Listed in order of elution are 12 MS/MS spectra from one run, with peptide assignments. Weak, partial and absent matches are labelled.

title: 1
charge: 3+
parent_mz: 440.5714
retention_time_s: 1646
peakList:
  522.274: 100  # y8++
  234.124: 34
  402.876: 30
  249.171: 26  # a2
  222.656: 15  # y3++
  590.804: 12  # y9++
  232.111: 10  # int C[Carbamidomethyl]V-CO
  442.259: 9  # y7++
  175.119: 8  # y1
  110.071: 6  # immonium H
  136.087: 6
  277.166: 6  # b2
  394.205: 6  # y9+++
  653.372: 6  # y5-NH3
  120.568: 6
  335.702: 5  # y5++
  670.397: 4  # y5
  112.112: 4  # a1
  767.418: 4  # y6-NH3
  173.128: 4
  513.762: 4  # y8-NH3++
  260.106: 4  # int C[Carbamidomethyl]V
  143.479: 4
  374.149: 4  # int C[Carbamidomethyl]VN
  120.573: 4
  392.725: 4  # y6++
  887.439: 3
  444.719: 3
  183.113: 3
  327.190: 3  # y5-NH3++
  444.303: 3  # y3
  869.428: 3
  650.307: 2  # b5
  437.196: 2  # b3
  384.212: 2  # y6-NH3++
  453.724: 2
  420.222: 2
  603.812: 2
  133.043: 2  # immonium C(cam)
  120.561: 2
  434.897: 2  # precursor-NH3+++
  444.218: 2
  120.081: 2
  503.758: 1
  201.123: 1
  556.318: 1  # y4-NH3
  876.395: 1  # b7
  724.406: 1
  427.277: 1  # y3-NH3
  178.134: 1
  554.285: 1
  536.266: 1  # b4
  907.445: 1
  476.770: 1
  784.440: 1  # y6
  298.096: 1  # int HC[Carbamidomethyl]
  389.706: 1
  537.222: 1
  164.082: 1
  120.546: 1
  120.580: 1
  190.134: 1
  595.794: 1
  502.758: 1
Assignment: [Delta:H(2)C(2)]-IHC[Carbamidomethyl]VNPEIRR
Confidence: high
Modifications: an acetaldehyde adduct on the N-terminus and carbamidomethylation on C3
Bond coverage: 7 of 9
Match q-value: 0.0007
Protein: Chromosome condensation protein dpy-27 (dpy-27, P48996)

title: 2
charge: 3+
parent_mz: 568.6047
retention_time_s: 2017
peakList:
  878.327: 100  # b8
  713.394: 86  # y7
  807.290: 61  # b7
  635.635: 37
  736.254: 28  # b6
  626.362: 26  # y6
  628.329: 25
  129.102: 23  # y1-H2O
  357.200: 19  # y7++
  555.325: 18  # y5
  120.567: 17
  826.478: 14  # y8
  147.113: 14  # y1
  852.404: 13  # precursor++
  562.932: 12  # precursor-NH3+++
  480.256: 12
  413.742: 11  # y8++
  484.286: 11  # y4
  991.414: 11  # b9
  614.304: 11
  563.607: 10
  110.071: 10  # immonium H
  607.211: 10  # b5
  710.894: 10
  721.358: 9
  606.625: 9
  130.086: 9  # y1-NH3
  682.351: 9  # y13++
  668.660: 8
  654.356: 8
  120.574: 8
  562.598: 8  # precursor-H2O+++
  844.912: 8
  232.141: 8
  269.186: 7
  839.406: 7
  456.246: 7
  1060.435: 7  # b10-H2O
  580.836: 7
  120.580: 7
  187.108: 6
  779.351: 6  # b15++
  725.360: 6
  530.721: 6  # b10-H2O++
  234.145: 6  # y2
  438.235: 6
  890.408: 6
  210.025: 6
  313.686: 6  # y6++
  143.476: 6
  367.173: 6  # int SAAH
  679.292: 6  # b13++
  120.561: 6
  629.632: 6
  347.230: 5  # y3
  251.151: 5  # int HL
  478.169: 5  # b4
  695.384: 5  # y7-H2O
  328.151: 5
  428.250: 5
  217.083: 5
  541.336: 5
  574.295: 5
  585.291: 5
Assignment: D[Dehydrated]DQHEEAALSAAHLSK
Confidence: low
Next best: DD[Dehydrated]QHEEAALSAAHLSK - low
Protein: Mitotic chromosome and X-chromosome-associated protein mix-1 (mix-1, Q09591)

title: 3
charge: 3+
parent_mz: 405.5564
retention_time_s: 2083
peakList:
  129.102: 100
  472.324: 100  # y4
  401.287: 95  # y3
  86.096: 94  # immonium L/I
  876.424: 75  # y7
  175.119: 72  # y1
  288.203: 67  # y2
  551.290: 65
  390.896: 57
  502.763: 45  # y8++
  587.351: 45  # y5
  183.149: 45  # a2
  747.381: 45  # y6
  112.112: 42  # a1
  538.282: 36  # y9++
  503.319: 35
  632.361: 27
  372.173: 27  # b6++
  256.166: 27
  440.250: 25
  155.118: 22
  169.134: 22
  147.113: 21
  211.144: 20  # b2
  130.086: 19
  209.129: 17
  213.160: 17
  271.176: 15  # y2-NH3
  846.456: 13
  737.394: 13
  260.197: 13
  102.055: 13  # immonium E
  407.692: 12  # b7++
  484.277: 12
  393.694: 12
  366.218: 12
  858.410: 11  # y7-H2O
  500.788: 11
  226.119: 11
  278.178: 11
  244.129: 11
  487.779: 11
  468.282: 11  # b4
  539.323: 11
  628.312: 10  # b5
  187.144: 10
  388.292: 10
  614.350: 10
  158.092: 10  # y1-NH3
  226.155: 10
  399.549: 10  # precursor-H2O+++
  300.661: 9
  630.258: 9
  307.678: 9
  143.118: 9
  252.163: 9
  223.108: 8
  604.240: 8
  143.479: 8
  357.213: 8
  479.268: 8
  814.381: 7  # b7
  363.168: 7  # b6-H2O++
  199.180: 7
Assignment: [Delta:H(2)C(2)]-IAKEC[Carbamidomethyl]DALIR
Confidence: high
Modifications: an acetaldehyde adduct on the N-terminus and carbamidomethylation on C5
Bond coverage: 9 of 9
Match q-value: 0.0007
Protein: Mitotic chromosome and X-chromosome-associated protein mix-1 (mix-1, Q09591)

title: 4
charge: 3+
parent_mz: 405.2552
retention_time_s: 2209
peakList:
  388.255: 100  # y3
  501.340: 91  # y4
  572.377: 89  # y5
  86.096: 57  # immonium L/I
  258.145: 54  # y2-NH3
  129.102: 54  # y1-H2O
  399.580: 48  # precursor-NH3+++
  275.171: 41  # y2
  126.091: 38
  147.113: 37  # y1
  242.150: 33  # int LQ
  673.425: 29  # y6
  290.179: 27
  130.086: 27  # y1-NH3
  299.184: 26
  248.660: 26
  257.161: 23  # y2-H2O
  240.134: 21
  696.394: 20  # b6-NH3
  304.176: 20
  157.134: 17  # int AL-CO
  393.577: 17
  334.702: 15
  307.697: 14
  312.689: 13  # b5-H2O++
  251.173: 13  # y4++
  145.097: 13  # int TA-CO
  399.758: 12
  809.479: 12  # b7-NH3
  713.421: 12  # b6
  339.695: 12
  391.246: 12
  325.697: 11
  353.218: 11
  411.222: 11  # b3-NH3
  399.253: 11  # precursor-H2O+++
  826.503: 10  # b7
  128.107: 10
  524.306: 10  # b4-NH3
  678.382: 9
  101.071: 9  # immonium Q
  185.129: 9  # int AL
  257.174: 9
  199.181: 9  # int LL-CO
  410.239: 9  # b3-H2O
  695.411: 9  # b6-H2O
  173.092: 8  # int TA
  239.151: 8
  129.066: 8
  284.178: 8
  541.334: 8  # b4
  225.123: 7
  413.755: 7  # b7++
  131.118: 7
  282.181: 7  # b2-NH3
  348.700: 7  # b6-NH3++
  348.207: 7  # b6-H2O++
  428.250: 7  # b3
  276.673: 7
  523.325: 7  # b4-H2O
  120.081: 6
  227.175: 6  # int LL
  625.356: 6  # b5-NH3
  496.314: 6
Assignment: [Acetyl]-KKELTALLQK
Confidence: moderate
Next best: KK[Acetyl]ELTALLQK - very low; K[Acetyl]KELTALLQK - very low
Protein: Mitotic chromosome and X-chromosome-associated protein mix-1 (mix-1, Q09591)

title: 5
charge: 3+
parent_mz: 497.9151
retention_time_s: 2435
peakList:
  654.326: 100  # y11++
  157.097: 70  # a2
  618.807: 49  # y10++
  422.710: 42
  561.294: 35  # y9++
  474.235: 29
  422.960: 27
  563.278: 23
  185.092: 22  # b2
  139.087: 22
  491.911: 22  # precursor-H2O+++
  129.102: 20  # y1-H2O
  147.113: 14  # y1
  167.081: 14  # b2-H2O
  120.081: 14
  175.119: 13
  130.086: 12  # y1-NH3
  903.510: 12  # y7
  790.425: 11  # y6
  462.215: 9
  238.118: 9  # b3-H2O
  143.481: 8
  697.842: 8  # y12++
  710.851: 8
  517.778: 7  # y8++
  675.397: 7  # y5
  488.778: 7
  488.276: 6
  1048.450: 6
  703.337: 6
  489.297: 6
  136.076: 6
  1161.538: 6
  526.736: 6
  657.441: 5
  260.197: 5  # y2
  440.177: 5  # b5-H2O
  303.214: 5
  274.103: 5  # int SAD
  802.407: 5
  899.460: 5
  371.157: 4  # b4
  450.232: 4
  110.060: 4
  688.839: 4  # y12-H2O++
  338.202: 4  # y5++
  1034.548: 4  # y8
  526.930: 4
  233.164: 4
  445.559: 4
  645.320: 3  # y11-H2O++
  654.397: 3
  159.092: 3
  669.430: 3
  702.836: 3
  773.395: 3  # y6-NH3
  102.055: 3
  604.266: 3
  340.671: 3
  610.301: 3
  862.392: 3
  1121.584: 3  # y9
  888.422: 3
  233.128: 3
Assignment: [Delta:H(2)C(2)]-ASADSMIDRVC[Carbamidomethyl]IK
Confidence: high
Modifications: an acetaldehyde adduct on the N-terminus and carbamidomethylation on C11
Bond coverage: 10 of 12
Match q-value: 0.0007
Protein: Condensin complex subunit 1 (dpy-28, Q9U2M1)

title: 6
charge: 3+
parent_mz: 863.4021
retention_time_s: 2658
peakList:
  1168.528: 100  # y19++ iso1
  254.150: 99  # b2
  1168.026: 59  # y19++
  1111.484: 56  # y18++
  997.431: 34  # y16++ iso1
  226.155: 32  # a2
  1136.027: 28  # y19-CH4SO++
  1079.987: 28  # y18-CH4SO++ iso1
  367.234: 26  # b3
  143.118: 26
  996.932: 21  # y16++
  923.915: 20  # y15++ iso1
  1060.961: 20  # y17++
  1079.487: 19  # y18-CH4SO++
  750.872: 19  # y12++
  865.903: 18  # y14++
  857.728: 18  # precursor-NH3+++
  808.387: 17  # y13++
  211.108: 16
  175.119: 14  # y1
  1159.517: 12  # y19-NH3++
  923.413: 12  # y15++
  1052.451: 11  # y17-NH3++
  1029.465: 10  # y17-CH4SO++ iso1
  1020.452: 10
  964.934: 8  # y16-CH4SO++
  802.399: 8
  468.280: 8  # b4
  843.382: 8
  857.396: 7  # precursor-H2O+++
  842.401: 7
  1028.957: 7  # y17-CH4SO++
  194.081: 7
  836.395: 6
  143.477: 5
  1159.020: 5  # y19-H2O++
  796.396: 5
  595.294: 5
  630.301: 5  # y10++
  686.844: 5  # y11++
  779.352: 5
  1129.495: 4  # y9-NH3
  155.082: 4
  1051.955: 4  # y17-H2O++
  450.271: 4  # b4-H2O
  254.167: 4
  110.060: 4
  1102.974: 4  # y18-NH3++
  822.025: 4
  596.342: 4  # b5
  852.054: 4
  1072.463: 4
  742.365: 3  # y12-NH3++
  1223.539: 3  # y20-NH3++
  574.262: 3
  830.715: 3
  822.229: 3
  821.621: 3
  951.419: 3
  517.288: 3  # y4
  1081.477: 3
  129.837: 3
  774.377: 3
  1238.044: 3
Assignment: [Delta:H(2)C(2)]-VQLTQM[Oxidation]DDDQLLENEQEARDR
Confidence: high
Modifications: an acetaldehyde adduct on the N-terminus and oxidation on M6
Bond coverage: 12 of 20
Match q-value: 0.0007
Protein: Condensin complex subunit 1 (dpy-28, Q9U2M1)

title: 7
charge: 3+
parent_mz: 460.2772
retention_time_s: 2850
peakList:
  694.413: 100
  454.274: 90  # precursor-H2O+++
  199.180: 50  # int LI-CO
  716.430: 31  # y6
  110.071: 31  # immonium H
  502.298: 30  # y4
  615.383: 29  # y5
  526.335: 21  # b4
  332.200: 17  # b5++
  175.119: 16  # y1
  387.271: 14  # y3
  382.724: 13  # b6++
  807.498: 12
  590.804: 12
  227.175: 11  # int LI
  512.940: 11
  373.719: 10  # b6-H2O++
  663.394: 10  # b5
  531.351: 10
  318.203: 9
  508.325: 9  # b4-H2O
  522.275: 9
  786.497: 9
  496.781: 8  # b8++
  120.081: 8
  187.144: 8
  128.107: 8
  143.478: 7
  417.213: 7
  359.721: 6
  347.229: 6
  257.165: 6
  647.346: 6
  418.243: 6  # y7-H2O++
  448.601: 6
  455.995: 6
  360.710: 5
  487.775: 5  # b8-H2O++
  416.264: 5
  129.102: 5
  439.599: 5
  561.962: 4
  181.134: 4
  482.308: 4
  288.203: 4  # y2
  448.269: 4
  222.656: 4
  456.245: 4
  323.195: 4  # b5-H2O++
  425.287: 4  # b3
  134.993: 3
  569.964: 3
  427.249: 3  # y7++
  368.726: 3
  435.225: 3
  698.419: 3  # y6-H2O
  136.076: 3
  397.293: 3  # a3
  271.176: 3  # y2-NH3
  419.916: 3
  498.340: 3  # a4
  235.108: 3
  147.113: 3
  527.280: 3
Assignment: [Acetyl]-RLITHTLDVIR
Confidence: moderate

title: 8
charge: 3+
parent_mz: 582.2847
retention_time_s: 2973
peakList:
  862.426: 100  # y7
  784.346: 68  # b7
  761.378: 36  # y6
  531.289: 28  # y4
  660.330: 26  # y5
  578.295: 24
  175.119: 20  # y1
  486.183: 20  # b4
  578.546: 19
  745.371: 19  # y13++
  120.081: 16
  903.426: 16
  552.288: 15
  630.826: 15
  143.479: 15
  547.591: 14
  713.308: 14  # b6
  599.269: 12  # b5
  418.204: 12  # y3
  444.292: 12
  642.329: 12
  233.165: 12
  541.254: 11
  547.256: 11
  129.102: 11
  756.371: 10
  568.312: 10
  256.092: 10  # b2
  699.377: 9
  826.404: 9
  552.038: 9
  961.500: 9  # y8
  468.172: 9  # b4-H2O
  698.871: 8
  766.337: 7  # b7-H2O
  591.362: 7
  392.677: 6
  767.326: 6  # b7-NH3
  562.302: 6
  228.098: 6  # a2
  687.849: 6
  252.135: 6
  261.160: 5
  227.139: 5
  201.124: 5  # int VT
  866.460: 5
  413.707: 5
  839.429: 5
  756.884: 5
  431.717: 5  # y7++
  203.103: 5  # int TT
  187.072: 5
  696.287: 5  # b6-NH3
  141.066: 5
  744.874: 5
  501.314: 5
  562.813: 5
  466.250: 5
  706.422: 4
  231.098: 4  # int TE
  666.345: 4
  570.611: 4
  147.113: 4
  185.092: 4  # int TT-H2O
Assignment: [Delta:H(2)C(2)]-DNTELNAVTTELQDR
Confidence: moderate

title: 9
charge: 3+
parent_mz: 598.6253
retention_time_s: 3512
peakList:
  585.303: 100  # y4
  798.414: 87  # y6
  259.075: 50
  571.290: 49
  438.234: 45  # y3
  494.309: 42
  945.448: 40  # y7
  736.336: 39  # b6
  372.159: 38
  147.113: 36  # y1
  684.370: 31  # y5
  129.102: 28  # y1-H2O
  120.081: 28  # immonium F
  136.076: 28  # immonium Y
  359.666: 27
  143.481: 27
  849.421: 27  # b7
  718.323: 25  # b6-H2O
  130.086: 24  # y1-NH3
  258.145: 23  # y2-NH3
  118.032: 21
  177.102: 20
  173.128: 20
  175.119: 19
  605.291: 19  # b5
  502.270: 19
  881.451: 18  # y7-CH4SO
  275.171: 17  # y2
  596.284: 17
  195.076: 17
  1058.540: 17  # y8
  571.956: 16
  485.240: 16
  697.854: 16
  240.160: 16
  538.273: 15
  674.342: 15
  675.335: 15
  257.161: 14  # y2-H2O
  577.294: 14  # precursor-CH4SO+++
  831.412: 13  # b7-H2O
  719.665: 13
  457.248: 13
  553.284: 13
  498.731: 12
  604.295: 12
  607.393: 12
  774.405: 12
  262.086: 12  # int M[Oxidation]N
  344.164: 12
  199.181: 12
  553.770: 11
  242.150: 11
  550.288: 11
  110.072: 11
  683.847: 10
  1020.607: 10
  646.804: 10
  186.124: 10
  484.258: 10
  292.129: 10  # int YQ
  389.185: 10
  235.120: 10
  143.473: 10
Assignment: QM[Dioxidation]LISMLM[Oxidation]NVFYQK
Confidence: moderate
Next best: QMLISM[Dioxidation]LM[Oxidation]NVFYQK - very low
Protein: Condensin complex subunit capg-1 (capg-1, G5EFJ4)

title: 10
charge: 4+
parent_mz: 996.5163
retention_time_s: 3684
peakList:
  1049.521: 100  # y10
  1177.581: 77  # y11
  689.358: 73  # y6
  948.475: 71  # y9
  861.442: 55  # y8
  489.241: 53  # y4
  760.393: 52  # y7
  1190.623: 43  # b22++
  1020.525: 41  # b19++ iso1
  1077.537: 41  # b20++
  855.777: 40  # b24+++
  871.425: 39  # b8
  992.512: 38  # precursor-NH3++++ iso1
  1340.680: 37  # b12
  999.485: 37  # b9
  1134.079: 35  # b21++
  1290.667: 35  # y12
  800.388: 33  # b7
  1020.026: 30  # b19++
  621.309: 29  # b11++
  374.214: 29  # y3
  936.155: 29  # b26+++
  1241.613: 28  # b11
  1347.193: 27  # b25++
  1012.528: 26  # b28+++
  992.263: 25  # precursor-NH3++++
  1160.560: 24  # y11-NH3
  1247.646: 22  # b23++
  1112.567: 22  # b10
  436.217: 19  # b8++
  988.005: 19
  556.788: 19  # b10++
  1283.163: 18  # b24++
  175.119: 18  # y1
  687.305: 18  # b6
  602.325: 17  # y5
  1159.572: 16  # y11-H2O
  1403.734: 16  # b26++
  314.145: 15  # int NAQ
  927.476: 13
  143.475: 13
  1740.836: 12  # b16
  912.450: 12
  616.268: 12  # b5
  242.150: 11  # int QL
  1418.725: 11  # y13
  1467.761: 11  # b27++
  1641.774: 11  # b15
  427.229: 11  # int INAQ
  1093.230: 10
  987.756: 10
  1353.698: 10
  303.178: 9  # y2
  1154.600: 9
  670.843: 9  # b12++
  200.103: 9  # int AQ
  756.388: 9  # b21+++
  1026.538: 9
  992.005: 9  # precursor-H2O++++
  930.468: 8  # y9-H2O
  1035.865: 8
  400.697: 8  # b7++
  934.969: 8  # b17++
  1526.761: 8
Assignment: RSEAD[Carbamidomethyl]ALAQLEVGEDVKGIDIINAQLQTSTASIDAQR
Confidence: very low
Next best: RSE[Carbamidomethyl]ADALAQLEVGEDVKGIDIINAQLQTSTASIDAQR - very low

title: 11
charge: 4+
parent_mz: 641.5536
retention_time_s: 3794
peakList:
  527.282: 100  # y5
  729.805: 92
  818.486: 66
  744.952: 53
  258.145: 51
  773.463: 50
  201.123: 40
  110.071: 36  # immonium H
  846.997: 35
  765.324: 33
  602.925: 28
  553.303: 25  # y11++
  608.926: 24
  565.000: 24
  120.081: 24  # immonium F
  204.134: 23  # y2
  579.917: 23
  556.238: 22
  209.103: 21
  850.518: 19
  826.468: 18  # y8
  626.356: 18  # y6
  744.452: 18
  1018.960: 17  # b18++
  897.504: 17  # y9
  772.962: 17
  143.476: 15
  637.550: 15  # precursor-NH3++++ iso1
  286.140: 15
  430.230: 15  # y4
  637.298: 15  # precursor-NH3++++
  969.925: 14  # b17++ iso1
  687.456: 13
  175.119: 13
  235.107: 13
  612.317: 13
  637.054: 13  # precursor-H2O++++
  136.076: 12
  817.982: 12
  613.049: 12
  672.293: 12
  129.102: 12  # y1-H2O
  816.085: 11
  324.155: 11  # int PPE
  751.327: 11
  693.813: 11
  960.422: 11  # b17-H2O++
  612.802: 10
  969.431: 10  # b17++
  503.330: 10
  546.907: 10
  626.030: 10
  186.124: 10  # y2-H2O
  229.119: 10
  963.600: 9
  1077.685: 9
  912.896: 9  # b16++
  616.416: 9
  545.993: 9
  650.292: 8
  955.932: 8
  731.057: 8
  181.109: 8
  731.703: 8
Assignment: DFGQIFNC[Carbamidomethyl]LLPDAHASLVPPEGK with a calcium ion in place of two protons (+37.947 Da) (unlocalised)
Confidence: low

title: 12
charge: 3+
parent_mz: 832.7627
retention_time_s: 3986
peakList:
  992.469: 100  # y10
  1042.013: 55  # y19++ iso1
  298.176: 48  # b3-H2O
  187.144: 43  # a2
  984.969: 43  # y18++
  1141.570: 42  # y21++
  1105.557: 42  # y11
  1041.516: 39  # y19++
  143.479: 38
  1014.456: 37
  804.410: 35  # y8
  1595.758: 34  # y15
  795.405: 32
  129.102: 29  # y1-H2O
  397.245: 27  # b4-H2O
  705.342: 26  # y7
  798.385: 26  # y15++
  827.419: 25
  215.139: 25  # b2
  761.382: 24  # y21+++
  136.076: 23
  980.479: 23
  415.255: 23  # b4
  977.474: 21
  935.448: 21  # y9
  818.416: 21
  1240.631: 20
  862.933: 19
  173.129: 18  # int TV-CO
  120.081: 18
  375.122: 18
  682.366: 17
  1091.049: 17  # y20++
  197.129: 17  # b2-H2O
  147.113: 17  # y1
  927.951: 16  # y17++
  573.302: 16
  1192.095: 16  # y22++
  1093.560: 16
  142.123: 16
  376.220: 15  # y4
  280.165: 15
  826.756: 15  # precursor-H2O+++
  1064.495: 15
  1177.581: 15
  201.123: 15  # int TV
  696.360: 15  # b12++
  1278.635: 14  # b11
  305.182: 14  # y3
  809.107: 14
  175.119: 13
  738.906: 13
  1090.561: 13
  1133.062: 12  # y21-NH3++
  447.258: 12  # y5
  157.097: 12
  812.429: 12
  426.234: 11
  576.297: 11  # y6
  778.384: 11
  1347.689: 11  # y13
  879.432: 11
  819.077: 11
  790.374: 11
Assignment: ITTVLNMKPEEILGMVEEAAGTK with a sodium ion in place of a proton (+21.982 Da) (unlocalised)
Confidence: high
Protein: Mitotic chromosome and X-chromosome-associated protein mix-1 (mix-1, Q09591)

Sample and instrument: Sample: Caenorhabditis elegans. The study asks how the C. elegans dosage compensation condensin IDC is recruited to the X chromosomes and identifies SDC-3 as an adaptor binding the DPY-27 elbow. Purified recombinant condensin IDC subcomplexes and SDC-3 fragments were cross-linked with BS3 and analysed by cross-linking mass spectrometry to support cryo-EM structural modelling. The sample: treatment: BS3 cross-linking; dose: 0.5 mM BS3; extract: in-gel trypsin digest of cross-linked bands. The proteins were cleaved with trypsin. Acquisition was done on Orbitrap Ascend.